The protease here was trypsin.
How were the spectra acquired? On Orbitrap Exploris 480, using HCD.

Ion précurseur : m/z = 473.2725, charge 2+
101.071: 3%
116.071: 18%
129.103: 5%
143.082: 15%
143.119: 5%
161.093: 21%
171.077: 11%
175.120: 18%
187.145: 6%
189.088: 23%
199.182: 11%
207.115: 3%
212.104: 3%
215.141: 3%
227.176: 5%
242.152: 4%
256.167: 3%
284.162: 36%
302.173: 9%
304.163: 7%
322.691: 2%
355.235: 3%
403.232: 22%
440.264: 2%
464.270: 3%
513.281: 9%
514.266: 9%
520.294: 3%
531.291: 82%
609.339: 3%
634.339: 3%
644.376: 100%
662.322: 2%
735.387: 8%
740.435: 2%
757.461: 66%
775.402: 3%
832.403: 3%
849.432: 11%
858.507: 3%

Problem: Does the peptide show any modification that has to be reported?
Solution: No, there is none to report.

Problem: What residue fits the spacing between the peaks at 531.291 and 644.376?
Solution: Gap of 113.085 observed, consistent with residue mass 113.084 for leucine or isoleucine (L/I).

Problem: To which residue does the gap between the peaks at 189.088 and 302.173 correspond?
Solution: The two peaks differ by 113.085; this matches leucine or isoleucine (L/I), residue mass 113.084.

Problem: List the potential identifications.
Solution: STLLQVER [confident]

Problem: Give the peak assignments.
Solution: y1 +R at 175.120, y2 +E at 304.163, y3 +V at 403.232, y4 +Q at 531.291, y5 +L at 644.376, y5++ at 322.691, y6 +L at 757.461, y7 +T at 858.507, b2 +ST at 189.088, b3 +L at 302.173, y4-H2O at 513.281, y4-NH3 at 514.266, y6-NH3 at 740.435, b2-H2O at 171.077, b3-H2O at 284.162, a2 at 161.093, prec-H2O++ at 464.270, TL-CO internal at 187.145, LL-CO internal at 199.182, TL internal at 215.141, LL internal at 227.176, LQ internal at 242.152, LLQ internal at 355.235, immonium Q at 101.071

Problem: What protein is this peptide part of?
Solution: Glutamate dehydrogenase (DEACI_1470, A0A8S0W862), residues 16 to 23.

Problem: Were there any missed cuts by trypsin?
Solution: No missed cleavages.

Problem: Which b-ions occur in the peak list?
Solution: b2 and b3.